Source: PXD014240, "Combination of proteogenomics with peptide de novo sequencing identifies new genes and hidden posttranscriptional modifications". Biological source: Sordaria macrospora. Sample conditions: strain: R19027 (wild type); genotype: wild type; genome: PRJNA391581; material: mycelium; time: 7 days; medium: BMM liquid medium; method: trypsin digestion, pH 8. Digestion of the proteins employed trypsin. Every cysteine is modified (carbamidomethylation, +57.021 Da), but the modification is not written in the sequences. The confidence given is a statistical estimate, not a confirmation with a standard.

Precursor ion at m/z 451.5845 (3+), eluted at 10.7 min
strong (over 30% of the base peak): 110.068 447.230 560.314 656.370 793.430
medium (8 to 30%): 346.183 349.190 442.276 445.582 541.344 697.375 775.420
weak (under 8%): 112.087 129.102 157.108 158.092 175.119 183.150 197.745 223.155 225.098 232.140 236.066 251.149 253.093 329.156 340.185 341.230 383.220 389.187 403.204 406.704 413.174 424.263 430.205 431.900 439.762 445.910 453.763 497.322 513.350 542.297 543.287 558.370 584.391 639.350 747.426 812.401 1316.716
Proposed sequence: RLATVDHLTNGR - almost certain, 99%
Modifications: none | Precursor error: -0.3 ppm | Matched intensity: 78% | Cleavages seen: 9 of 11 | Residues the ladder does not order: R1-A3
Fragment ions:
m/z 112.087: immonium R-NH3
m/z 157.108: y1-H2O
m/z 158.092: y1-NH3
m/z 175.119: y1
m/z 223.155: internal-HL-CO
m/z 225.098: internal-DH-CO
m/z 232.140: y2
m/z 251.149: internal-HL
m/z 253.093: internal-DH
m/z 329.156: y3-NH3
m/z 340.185: y6-H2O++
m/z 341.230: b3
m/z 346.183: y3
m/z 349.190: y6++
m/z 406.704: y7++
m/z 424.263: b4-H2O
m/z 430.205: y4-NH3
m/z 442.276: b4
m/z 445.582: p-H2O+++
m/z 445.910: p-NH3+++
m/z 447.230: y4
m/z 453.763: b8++
m/z 513.350: a5
m/z 541.344: b5
m/z 543.287: y5-NH3
m/z 560.314: y5
m/z 639.350: b6-NH3
m/z 656.370: b6
m/z 697.375: y6
m/z 775.420: b7-H2O
m/z 793.430: b7
m/z 812.401: y7